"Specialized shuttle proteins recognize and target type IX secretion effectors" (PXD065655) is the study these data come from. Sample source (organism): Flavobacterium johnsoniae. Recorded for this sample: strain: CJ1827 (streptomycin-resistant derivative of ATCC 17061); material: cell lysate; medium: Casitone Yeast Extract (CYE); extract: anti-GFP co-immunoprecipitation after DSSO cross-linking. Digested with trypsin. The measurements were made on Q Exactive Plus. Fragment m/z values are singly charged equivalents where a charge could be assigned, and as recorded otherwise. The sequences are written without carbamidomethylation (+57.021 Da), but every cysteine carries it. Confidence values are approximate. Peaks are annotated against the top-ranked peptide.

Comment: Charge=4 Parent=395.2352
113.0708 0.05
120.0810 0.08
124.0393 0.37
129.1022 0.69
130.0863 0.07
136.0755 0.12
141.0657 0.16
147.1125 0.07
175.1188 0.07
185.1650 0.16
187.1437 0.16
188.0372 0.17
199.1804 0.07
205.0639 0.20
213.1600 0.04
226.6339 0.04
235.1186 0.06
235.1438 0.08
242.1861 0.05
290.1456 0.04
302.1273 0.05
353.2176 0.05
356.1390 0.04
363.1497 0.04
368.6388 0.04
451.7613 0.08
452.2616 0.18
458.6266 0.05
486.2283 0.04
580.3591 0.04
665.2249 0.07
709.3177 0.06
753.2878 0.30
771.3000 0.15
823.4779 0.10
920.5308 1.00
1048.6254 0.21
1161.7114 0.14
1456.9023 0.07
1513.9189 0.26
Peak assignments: 129.1022 is y1-H2O, 130.0863 is y1-NH3, 141.0657 is b2-CH4SO, 147.1125 is y1, 205.0639 is b2, 226.6339 is y4 2+, 353.2176 is b4-CH4SO, 451.7613 is y9-H2O 2+, 452.2616 is y4, 458.6266 is y13 3+, 580.3591 is y5, 823.4779 is y8, 920.5308 is y9, 1048.6254 is y10, 1161.7114 is y11, 1456.9023 is y14-CH4SO
Suggested sequence: GM[Oxidation]VIIKPGSVKPHAK (very high)
Mods: oxidation on M2
Elemental formula: C71H124N20O18S
Calculated monoisotopic mass: 1576.9123 Da
From protein: Elongation factor Tu (tuf, A5FIJ9)
Measured neutral mass: 1576.912 Da